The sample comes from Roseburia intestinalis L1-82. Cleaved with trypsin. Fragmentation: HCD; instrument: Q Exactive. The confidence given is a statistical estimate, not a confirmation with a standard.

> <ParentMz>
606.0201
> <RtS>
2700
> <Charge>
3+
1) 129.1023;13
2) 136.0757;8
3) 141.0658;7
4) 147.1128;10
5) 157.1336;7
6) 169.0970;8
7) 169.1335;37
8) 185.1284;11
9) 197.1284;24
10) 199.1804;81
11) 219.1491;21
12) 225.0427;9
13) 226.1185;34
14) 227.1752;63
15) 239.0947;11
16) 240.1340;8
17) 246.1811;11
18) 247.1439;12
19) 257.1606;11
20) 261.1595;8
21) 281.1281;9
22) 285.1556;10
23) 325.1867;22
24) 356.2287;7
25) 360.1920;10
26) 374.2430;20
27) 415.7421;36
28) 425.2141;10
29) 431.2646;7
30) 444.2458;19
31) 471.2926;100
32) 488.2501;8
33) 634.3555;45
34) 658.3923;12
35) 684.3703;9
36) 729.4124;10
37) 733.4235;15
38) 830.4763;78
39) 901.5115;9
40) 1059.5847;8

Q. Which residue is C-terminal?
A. K, lysine.

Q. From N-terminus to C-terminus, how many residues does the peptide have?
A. Length: 18 residues.

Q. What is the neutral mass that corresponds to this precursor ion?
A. It is 1815.038 Da, since (m/z − 1.00728) × 3 gives that value.

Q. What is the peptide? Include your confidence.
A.
1) ILFVAGGVGTAPVYPQVK (0.99)

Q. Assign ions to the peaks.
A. {"y1-18": 129.1023, "imm(Y)": 136.0757, "y1": 147.1128, "internal AP": 169.0970, "internal PV-28": 169.1335, "internal PV": 197.1284, "a2": 199.1804, "internal FV-28": 219.1491, "internal PQ": 226.1185, "b2": 227.1752, "y2": 246.1811, "internal FV": 247.1439, "internal LF": 261.1595, "internal VAGG": 285.1556, "internal PQV": 325.1867, "b3-18": 356.2287, "internal PVY": 360.1920, "b3": 374.2430, "y7(2+)": 415.7421, "internal LFVA": 431.2646, "y4": 471.2926, "internal VYPQ": 488.2501, "y5": 634.3555, "b7": 658.3923, "internal PVYPQV": 684.3703, "y6": 733.4235, "y7": 830.4763, "y8": 901.5115, "y10": 1059.5847}